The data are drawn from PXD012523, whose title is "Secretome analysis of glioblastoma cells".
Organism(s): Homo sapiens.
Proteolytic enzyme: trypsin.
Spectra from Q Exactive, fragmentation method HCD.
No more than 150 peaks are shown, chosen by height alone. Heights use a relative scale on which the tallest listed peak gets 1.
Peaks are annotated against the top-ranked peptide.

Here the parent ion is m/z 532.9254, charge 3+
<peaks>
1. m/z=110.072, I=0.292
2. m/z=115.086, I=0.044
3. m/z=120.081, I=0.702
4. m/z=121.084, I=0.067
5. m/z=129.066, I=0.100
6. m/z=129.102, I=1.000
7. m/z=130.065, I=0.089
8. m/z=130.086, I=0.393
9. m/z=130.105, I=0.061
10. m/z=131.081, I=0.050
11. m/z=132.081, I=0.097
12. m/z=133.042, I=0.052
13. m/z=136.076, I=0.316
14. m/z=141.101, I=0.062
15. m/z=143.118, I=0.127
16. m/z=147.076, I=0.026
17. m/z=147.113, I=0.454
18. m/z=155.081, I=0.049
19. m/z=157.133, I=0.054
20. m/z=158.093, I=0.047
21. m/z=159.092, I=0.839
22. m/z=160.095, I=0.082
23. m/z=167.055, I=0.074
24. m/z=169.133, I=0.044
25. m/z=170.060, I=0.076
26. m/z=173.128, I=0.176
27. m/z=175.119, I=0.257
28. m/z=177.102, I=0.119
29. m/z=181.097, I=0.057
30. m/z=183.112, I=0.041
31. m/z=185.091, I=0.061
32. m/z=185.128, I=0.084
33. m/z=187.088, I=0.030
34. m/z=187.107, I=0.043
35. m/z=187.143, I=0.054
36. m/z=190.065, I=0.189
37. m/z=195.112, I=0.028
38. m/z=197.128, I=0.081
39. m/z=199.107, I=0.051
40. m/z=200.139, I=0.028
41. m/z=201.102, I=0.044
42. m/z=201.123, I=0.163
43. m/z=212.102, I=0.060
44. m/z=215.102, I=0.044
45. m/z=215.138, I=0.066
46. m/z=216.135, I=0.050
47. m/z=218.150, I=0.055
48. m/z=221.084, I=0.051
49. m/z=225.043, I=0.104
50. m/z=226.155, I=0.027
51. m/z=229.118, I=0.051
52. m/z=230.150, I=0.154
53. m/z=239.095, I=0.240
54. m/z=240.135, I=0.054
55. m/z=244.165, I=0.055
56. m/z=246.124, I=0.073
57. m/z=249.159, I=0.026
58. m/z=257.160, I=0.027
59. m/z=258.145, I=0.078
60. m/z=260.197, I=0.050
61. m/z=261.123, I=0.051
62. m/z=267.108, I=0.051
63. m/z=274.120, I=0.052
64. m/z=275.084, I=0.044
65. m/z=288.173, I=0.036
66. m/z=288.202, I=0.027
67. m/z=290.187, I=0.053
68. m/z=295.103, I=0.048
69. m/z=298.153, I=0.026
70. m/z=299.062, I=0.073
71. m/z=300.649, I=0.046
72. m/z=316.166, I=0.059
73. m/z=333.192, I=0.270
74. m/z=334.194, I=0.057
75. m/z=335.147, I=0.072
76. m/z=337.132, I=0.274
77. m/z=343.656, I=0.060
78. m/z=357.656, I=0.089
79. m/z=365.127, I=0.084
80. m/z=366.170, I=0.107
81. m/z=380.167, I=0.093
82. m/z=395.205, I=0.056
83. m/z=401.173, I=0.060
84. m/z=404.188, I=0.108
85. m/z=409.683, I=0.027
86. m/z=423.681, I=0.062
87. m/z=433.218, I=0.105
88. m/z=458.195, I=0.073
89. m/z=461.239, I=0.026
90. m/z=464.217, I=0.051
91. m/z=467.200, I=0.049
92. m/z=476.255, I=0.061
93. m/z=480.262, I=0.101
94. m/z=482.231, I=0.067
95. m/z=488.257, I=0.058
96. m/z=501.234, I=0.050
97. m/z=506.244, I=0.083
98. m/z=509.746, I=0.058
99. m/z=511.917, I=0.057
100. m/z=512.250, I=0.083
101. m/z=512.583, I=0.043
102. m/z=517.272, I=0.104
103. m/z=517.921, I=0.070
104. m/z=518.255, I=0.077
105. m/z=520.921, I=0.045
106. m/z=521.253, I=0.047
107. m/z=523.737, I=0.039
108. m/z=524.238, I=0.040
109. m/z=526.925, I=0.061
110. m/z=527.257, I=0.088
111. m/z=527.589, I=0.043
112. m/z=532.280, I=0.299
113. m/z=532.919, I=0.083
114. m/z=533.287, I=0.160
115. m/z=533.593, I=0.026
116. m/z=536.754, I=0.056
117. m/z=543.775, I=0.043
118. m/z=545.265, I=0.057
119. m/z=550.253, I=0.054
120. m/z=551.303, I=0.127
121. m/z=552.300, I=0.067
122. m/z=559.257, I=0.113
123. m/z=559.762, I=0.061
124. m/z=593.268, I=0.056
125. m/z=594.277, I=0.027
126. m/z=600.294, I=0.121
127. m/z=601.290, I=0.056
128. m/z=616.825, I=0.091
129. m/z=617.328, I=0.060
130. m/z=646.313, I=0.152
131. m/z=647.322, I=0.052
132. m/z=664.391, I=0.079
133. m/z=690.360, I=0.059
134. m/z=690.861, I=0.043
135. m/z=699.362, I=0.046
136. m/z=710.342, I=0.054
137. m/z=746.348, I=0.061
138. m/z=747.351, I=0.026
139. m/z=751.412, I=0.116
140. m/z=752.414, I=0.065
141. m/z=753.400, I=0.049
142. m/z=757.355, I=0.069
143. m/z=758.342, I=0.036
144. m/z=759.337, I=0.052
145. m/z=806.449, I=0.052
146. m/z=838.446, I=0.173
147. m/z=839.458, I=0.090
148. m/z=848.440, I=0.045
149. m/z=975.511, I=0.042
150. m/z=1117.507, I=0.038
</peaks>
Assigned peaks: y1 at 147.113 | y2 at 333.192 | y3 at 480.262 | y4 at 551.303 | y5 at 664.391 | y6 at 751.412 | y7 at 838.446 | y8 at 975.511 | y8^2 at 488.257 | y10^2 at 616.825 | y11^2 at 690.360 | b2 at 365.127 | b5^2 at 380.167 | b6^2 at 423.681 | b7^2 at 467.200 | b8^2 at 523.737 | b9 at 1117.507 | b9^2 at 559.257 | y1-H2O at 129.102 | y1-NH3 at 130.086 | y2-NH3 at 316.166 | y4-H2O at 533.287 | y9-H2O^2 at 543.775 | b7-H2O^2 at 458.195 | b9-H2O^2 at 550.253 | a1 at 190.065 | a2 at 337.132 | precursor-H2O^3 at 526.925 | precursor-NH3^3 at 527.257 | internal LA-CO at 157.133 | internal SL-CO at 173.128 | internal SL-H2O at 183.112 | internal LA at 185.128 | internal SL at 201.123 | internal KE-CO at 230.150 | internal KE-H2O at 240.135 | internal KE at 258.145 | internal EH at 267.108 | internal KEH at 395.205 | immonium H at 110.072 | immonium F at 120.081 | immonium C(cam) at 133.042 | immonium W at 159.092 | immonium F M+1 at 121.084 | y1-H2O M+1 at 130.105 | immonium W M+1 at 160.095 | y2 M+1 at 334.194 | b8^2 M+1 at 524.238 | precursor-NH3^3 M+1 at 527.589 | b9^2 M+1 at 559.762 | y10^2 M+1 at 617.328 | y11^2 M+1 at 690.861 | y6 M+1 at 752.414
Likeliest peptide: [Carbamidomethyl]-C[Carbamidomethyl]FKEHSSLAFWK, probability 90%
Formula: C74H105N19O19S
Precursor mass error: -0.7 ppm
Cleavages seen: 10 of 11
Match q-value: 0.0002
Protein: Beta-2-glycoprotein 1 (APOH, P02749)
Neutral mass: 1595.754 Da